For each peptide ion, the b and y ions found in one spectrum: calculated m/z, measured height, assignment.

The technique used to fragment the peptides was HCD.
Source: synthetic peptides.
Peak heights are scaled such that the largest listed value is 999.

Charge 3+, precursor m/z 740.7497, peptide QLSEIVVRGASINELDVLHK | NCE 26
147.11 67 y1
242.15 200 b2
284.17 89 y2
329.18 22 b3
484.26 44 y8^2
496.32 89 y4
584.32 44 y10^2
611.35 67 y5
724.44 89 y6
726.40 89 y13^2
775.94 178 y14^2
825.47 400 y15^2
853.48 89 y7
882.01 244 y16^2
946.53 111 y17^2
967.52 178 y8
990.05 999 y18^2
1037.57 67 b19^2
1046.59 67 y19^2

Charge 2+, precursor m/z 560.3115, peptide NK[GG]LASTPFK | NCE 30
147.11 150 y1
294.18 60 y2
357.19 360 b2
365.20 140 b6^2
391.23 410 y3
470.27 210 b3
492.28 120 y4
503.29 330 y8^2
541.31 60 b4
579.31 250 y5
650.35 749 y6
729.39 410 b6
763.43 999 y7
1005.57 60 y8

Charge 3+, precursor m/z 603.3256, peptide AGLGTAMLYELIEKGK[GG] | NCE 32
129.07 70 b2
242.15 110 b3
261.16 170 y1
299.17 80 b4
318.18 340 y2
344.70 90 y5^2
400.22 80 b5
401.25 30 y6^2
446.27 420 y3
471.26 40 b6
547.30 80 y8^2
575.31 999 y4
602.30 110 b7
669.36 60 y10^2
688.40 949 y5
715.38 130 b8
755.40 60 y12^2
783.91 140 y13^2
801.48 619 y6
878.44 40 b9
930.53 450 y7
1007.49 130 b10
1093.59 519 y8
1120.57 40 b11
1206.67 130 y9

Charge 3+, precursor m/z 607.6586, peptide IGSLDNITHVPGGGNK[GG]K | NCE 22
147.11 30 y1
171.11 140 b2
258.14 70 b3
371.23 30 b4
386.21 629 y7^2
435.74 50 y8^2
476.25 180 b9^2
486.26 30 b5
504.27 30 y9^2
525.78 350 b10^2
554.80 110 y10^2
574.31 30 b11^2
602.82 20 b12^2
611.34 40 y11^2
617.34 40 y5
631.33 20 b13^2
668.36 170 y12^2
674.36 90 y6
725.87 430 y13^2
771.41 789 y7
782.42 130 y14^2
825.93 490 y15^2
854.44 999 y16^2
870.48 40 y8
951.49 90 b9
1050.56 260 b10

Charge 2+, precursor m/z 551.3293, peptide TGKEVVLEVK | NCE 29
147.11 460 y1
159.08 60 b2
246.18 709 y2
258.14 50 b5^2
287.17 200 b3
375.22 130 y3
416.21 360 b4
428.74 50 b8^2
472.29 699 y8^2
488.31 220 y4
500.81 440 y9^2
515.28 220 b5
587.38 340 y5
614.35 200 b6
686.44 539 y6
727.43 160 b7
815.49 999 y7
856.48 450 b8
943.58 120 y8
955.55 170 b9
1000.60 20 y9

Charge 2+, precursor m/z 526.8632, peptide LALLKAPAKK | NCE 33
147.11 490 y1
185.13 999 b2
275.21 190 y2
298.21 919 b3
321.72 110 y6^2
346.24 60 y3
378.26 190 y7^2
411.30 130 b4
434.80 569 y8^2
443.30 799 y4
470.32 529 y9^2
514.33 759 y5
539.39 50 b5
610.43 420 b6
642.43 939 y6
707.48 20 b7
755.51 729 y7
778.52 80 b8
868.60 390 y8
906.61 40 b9
939.63 120 y9

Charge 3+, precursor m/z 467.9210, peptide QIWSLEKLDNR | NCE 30
175.12 90 y1
242.15 70 b2
259.14 40 y4^2
289.16 400 y2
323.19 190 y5^2
387.71 110 y6^2
404.19 410 y3
444.25 260 y7^2
487.77 999 y8^2
517.27 769 y4
580.81 779 y9^2
628.35 10 b5
637.35 50 y10^2
645.37 440 y5
757.39 40 b6
774.41 290 y6
887.49 110 y7
974.53 130 y8

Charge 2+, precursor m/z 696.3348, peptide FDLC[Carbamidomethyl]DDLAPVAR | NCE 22
175.12 60 y1
246.16 90 y2
263.10 240 b2
345.22 20 y3
376.19 190 b3
442.28 999 y4
508.75 160 y9^2
513.31 539 y5
536.22 140 b4
565.29 609 y10^2
622.80 30 y11^2
626.40 190 y6
651.24 110 b5
741.43 220 y7
766.27 110 b6
856.45 519 y8
879.36 140 b7
950.39 270 b8
1016.48 450 y9
1129.57 120 y10
1146.51 30 b10
1217.55 20 b11
1244.59 40 y11

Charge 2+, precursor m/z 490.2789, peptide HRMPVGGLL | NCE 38
132.10 300 y1
245.19 70 y2
261.63 90 b4^2
294.17 190 b2
311.17 90 b5^2
339.68 120 b6^2
368.19 320 b7^2
424.73 30 b8^2
425.21 180 b3
621.33 80 b5
678.35 80 b6
735.37 999 b7
842.49 50 y8
848.46 90 b8

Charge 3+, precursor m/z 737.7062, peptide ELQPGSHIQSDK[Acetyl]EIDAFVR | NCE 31
175.12 110 y1
243.13 70 b2
274.19 20 y2
371.19 70 b3
421.26 40 y3
492.29 260 y4
607.32 290 y5
675.34 20 y11^2
720.40 220 y6
800.41 80 y13^2
843.93 50 y14^2
849.45 220 y7
872.44 80 y15^2
920.96 999 y16^2
1019.55 120 y8
1134.58 60 y9
1221.61 160 y10
1349.67 220 y11
1462.75 100 y12

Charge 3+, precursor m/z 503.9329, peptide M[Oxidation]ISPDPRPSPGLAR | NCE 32
175.12 20 y1
261.13 80 b2
348.16 70 b3
475.78 999 y9^2
560.24 10 b5
581.82 20 y11^2
625.34 70 y12^2
681.88 10 y13^2
697.40 60 y7